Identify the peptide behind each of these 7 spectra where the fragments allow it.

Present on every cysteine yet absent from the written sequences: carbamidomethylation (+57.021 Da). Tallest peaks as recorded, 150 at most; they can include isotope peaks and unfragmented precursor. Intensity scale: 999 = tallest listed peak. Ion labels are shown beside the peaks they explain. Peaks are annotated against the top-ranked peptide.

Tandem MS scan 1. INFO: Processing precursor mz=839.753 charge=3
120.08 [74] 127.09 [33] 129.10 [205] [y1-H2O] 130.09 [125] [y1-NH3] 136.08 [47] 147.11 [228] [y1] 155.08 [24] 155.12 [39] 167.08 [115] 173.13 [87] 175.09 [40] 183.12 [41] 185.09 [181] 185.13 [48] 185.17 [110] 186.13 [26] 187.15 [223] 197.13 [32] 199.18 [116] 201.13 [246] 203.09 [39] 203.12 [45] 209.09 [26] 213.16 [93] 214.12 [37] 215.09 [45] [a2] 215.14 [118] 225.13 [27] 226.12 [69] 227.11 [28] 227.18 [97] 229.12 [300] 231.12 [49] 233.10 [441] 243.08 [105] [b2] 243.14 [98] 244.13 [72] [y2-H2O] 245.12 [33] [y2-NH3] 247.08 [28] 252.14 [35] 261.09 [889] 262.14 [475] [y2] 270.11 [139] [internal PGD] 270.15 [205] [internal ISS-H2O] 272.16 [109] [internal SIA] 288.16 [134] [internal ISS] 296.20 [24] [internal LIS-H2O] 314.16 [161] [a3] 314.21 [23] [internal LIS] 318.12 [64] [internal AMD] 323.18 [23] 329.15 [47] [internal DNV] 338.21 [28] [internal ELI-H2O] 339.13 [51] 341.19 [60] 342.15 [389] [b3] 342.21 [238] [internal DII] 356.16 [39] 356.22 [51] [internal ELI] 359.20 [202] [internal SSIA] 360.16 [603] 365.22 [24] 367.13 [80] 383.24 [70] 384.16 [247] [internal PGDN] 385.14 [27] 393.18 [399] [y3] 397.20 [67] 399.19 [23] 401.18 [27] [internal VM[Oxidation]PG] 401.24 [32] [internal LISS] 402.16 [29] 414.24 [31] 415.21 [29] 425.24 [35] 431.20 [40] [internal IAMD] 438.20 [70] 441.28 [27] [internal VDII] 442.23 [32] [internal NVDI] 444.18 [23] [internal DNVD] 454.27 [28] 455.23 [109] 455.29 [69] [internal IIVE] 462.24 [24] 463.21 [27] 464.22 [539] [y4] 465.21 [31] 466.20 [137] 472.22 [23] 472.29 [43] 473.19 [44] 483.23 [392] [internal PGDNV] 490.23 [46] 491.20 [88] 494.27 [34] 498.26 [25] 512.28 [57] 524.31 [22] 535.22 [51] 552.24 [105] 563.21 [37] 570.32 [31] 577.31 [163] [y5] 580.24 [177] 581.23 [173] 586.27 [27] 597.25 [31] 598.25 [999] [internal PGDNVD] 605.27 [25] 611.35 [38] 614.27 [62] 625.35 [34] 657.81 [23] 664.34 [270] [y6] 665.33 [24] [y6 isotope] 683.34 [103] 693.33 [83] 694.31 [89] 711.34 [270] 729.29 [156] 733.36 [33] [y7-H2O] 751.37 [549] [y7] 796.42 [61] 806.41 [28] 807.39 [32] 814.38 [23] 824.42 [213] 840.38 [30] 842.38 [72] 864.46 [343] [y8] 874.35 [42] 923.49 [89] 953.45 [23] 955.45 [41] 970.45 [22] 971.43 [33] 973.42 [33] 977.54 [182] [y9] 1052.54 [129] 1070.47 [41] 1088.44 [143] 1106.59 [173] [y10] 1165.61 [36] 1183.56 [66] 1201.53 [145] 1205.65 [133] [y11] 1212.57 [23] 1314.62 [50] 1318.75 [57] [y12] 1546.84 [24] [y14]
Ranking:
* [Glu->pyro-Glu]-EMVM[Oxidation]PGDNVDIIVELISSIAMDK [0.98]
Calculated monoisotopic mass: 2516.2212 Da

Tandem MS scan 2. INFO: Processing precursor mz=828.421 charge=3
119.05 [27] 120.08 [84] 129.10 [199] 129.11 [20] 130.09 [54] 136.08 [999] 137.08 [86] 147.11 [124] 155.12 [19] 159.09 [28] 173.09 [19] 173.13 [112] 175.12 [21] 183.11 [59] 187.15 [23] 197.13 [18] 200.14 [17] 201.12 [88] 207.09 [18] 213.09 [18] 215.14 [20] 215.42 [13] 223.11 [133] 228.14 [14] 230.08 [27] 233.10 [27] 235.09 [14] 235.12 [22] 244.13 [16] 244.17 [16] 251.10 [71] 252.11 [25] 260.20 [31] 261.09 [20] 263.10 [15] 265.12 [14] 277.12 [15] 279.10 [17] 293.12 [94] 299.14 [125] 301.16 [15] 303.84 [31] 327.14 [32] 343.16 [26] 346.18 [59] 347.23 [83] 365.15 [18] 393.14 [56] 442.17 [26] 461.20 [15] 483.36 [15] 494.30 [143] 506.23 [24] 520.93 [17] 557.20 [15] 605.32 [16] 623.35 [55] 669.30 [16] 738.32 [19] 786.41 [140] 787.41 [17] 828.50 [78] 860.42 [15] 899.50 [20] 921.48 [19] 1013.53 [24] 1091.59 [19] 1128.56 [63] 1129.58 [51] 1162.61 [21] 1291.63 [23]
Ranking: unknown

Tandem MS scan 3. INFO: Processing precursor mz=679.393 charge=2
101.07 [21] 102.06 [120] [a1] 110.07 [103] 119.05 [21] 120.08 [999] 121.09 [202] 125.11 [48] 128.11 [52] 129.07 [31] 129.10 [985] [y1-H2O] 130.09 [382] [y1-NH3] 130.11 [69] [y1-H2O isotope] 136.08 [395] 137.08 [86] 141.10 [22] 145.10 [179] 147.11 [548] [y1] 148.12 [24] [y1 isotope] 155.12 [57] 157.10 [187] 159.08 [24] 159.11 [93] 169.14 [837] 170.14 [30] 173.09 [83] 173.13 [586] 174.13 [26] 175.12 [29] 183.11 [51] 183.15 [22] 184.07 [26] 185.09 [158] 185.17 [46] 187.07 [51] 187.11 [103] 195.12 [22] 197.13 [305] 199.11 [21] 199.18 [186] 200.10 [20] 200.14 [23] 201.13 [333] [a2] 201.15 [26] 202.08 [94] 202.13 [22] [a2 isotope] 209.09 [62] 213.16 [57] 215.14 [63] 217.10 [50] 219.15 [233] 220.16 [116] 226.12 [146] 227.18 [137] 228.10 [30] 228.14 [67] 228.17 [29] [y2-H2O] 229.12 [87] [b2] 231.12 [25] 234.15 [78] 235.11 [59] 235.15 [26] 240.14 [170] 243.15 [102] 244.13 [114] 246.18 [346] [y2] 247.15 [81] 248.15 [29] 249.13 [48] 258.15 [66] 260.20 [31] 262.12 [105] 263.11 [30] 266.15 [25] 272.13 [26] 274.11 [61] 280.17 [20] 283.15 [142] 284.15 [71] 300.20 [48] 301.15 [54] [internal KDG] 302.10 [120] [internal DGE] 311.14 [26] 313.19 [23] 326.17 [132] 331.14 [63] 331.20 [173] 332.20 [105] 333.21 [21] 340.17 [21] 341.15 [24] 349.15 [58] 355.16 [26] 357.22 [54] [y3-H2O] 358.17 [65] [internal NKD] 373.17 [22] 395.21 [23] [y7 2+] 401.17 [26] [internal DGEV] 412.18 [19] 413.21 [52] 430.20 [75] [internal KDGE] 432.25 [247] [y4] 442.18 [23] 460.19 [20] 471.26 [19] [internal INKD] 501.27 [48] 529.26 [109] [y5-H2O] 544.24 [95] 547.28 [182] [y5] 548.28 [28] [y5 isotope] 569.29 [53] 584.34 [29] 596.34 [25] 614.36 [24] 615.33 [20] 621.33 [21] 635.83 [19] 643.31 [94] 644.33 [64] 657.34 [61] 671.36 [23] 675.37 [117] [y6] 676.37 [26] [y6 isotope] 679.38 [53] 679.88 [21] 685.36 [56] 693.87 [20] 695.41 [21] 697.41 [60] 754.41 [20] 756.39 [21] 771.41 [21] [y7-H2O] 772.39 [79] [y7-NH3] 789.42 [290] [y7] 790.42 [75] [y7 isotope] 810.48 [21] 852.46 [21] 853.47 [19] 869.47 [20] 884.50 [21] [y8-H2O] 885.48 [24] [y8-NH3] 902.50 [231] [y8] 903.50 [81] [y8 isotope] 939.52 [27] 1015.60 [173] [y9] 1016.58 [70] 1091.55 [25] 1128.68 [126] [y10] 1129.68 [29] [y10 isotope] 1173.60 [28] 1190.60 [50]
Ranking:
* [Acetyl]-SVLLINKDGEVK isolated at M+1 [0.99]
Calculated monoisotopic mass: 1355.7660 Da

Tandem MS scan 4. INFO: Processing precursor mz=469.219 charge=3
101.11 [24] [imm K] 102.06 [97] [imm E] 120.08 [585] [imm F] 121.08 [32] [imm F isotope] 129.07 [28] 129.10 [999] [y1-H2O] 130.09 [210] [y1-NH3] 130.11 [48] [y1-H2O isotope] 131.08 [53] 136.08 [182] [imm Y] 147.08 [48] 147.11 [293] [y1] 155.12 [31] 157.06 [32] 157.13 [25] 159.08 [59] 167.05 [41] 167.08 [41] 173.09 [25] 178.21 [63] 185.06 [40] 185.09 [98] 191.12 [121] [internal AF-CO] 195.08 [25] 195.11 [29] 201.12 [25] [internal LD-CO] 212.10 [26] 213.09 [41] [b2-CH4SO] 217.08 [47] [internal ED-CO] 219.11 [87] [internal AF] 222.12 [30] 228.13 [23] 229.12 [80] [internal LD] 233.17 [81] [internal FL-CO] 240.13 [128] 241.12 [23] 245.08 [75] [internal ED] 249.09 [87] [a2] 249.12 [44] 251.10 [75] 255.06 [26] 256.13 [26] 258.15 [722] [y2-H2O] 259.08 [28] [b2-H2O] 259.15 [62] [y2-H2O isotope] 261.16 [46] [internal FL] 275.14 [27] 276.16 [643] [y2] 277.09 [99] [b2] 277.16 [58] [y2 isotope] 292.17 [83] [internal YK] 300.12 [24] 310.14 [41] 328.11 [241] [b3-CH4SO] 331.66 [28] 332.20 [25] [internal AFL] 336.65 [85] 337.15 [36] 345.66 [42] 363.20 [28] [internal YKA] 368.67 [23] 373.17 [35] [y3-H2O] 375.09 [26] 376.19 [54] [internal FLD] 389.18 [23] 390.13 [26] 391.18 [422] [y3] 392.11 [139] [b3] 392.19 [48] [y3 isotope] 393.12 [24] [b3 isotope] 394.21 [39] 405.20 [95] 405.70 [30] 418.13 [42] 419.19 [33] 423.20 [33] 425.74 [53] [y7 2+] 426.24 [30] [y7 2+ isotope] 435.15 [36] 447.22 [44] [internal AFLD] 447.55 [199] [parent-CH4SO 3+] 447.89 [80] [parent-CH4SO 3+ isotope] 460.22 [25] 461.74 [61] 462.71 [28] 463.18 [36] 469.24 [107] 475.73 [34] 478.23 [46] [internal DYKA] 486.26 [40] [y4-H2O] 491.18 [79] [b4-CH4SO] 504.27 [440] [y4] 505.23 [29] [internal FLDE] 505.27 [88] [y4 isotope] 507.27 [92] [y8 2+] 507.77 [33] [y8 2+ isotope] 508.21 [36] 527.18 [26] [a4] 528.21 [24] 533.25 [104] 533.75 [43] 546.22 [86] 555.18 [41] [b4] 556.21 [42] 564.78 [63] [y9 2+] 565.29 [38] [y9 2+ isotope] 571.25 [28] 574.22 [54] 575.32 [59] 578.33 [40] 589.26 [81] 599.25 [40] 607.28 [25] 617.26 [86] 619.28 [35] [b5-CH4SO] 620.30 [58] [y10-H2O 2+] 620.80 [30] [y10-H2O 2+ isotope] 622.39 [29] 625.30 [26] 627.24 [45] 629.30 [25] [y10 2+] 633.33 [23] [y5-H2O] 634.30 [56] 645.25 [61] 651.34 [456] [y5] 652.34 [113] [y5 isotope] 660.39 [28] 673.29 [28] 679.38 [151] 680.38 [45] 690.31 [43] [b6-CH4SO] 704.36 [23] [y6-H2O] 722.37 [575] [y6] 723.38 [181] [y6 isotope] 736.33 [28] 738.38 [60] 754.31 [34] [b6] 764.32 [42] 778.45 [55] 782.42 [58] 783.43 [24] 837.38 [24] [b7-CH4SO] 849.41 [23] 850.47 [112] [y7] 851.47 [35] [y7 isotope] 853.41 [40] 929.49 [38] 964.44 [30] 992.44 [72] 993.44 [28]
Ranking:
* M[Oxidation]EDYKAFLDEK isolated at M+1 [0.99]
Calculated monoisotopic mass: 1403.6279 Da

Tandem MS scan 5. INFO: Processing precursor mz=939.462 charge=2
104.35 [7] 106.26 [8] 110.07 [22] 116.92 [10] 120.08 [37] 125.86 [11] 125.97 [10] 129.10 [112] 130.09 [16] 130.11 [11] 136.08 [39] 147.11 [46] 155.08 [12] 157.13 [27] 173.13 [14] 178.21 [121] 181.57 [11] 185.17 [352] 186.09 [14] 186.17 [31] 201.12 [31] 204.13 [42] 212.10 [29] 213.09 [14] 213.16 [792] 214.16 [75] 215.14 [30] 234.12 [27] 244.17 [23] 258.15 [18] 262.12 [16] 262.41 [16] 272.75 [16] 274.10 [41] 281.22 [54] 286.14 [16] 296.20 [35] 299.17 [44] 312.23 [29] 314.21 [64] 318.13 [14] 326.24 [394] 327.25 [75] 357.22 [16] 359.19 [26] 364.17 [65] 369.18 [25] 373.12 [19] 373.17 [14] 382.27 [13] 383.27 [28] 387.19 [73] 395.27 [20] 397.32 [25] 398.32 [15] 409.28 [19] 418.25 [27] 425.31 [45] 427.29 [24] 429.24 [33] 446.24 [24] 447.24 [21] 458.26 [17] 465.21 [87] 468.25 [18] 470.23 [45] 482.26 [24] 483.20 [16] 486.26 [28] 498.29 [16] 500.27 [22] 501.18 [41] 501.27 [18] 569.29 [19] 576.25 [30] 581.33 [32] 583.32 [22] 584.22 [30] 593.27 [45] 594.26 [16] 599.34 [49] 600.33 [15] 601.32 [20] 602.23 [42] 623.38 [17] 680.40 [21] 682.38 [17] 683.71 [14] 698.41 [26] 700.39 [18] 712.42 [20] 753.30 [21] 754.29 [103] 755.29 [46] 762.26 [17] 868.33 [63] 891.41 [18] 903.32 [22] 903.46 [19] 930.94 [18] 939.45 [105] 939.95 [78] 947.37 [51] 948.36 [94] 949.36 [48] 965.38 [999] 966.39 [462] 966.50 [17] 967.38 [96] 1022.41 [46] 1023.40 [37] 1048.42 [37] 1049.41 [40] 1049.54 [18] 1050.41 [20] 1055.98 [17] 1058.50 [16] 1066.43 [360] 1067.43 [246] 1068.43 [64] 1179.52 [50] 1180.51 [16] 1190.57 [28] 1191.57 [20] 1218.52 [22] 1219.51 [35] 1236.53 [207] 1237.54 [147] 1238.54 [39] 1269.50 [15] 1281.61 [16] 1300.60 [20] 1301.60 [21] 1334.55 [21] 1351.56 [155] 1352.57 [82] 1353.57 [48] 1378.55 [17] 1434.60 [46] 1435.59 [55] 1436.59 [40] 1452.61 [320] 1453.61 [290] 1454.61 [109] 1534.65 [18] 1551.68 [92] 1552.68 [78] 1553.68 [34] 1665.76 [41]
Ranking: unidentified

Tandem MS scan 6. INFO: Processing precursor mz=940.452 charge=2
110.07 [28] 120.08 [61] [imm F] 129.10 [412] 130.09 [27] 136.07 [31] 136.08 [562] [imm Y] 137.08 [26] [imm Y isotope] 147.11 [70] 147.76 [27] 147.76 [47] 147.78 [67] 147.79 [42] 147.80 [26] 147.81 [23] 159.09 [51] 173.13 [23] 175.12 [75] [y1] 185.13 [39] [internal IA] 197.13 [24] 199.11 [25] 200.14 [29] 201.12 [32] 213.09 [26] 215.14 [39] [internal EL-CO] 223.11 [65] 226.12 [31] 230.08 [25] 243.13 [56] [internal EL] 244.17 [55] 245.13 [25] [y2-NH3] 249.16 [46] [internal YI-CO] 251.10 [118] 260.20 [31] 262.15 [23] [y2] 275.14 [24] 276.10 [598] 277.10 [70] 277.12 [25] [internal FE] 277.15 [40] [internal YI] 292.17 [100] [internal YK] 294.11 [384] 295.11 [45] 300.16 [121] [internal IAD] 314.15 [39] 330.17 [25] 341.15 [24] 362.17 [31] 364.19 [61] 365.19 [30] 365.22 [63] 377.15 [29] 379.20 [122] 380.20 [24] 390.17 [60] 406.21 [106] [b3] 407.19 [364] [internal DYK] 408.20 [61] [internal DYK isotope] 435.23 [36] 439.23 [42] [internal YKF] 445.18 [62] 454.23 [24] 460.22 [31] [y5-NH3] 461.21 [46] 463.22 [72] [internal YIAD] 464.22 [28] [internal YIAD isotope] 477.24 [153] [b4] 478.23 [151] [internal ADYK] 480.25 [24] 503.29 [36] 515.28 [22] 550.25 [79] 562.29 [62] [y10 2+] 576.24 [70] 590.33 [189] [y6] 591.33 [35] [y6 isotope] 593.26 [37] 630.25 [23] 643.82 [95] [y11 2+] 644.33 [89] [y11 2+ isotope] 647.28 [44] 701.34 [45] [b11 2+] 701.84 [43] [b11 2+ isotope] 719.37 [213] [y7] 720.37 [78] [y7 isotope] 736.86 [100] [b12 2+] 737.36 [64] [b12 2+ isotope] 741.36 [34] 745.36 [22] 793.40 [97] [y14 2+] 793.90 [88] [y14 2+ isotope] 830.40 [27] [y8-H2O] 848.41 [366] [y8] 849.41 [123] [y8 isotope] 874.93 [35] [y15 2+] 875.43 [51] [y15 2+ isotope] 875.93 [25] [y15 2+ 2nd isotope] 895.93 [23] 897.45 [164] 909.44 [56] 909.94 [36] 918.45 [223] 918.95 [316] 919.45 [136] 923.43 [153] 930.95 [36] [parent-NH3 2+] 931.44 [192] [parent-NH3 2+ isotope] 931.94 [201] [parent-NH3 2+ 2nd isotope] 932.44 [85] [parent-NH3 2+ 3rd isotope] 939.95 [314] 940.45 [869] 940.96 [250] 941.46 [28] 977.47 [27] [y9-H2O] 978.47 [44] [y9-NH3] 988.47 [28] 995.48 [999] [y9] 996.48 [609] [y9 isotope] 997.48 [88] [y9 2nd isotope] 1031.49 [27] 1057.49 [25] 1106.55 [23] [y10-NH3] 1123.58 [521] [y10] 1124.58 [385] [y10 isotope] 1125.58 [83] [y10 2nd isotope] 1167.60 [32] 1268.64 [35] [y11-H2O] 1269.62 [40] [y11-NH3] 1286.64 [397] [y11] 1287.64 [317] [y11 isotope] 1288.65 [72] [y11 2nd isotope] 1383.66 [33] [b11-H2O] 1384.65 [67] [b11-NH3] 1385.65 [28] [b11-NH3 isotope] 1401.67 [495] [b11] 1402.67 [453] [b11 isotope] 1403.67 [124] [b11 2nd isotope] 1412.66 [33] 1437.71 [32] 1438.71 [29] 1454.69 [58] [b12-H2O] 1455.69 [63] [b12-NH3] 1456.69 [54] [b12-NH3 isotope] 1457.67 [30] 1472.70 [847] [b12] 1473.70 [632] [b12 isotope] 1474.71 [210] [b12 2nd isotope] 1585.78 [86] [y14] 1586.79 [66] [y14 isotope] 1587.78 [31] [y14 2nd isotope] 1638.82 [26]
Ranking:
* [Acetyl]-SYIADYKFEELAGSSR isolated at M+2 [0.99]
Calculated monoisotopic mass: 1876.8843 Da

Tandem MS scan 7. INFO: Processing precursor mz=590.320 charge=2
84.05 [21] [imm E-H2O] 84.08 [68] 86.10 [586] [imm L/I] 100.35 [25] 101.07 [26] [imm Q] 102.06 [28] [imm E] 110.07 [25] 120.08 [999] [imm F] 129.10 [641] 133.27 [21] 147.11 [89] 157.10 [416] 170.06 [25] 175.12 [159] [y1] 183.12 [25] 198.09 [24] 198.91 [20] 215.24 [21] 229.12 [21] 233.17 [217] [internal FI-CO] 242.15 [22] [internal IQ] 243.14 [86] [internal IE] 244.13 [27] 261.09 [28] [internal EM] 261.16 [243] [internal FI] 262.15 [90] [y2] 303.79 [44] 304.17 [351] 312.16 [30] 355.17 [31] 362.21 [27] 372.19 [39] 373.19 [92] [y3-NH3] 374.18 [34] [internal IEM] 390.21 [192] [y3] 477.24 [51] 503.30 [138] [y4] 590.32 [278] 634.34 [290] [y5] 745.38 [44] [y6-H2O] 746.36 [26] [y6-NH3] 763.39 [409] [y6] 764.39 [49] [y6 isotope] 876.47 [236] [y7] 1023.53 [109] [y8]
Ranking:
* [Acetyl]-LFIEMIQSR isolated at M+1 [0.99]
Calculated monoisotopic mass: 1177.6165 Da

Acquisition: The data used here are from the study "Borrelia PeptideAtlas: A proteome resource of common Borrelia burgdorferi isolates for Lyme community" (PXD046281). The sample analysed here came from Borreliella burgdorferi.